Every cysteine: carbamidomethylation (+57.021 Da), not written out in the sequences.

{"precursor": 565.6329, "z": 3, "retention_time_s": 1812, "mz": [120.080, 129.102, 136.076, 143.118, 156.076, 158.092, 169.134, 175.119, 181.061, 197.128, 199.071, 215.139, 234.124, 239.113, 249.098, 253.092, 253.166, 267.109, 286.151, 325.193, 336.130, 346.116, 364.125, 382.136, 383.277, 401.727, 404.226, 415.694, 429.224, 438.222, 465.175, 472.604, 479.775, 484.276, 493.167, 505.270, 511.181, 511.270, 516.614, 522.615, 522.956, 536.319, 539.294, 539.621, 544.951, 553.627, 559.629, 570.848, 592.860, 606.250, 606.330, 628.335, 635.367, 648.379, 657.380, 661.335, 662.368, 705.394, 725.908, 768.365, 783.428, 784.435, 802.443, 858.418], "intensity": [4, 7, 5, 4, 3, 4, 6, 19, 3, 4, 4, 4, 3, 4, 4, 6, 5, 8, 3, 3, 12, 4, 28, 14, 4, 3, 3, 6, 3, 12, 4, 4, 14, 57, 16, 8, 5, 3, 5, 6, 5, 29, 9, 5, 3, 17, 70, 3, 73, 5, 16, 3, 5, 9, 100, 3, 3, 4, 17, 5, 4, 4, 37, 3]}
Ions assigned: y1-NH3 = 158.092; internal PV-CO = 169.134; y1 = 175.119; internal PV = 197.128; internal HE-CO = 239.113; internal HE-H2O = 249.098; internal DH = 253.092; internal HE = 267.109; y2-NH3 = 286.151; b3-H2O = 364.125; b3 = 382.136; internal LLR = 383.277; y7^2+ = 401.727; y3 = 404.226; b7-H2O^2+ = 438.222; y8^2+ = 479.775; y12^3+ = 484.276; b4-H2O = 493.167; y4 = 505.270; b4 = 511.181; y13^3+ = 522.615; y9^2+ = 536.319; p-H2O^3+ = 559.629; y10^2+ = 592.860; b5-H2O = 606.250; internal PVTTTQ = 628.335; y11-H2O^2+ = 648.379; y11^2+ = 657.380; y6 = 705.394; y12^2+ = 725.908; y13^2+ = 783.428; y7-H2O = 784.435; y7 = 802.443
Putative peptide: EDHELLRPVTTTQR
Confidence in the match: confident
Not ruled out: nothing close
Mods: none
Formula: C71H119N23O25
Precursor error: +1.3 ppm
Matched intensity: 78%
Bonds covered: 11 of 13
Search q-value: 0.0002
Residues whose order the peaks leave open: V9-T10, T12-Q13

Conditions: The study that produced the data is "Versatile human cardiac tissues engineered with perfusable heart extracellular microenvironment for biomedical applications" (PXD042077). The material is from Sus scrofa domesticus. Sample details: material: decellularized heart extracellular matrix hydrogel. Peptides were produced with trypsin as the protease. Precursors were fragmented using HCD; instrument: Q Exactive HF.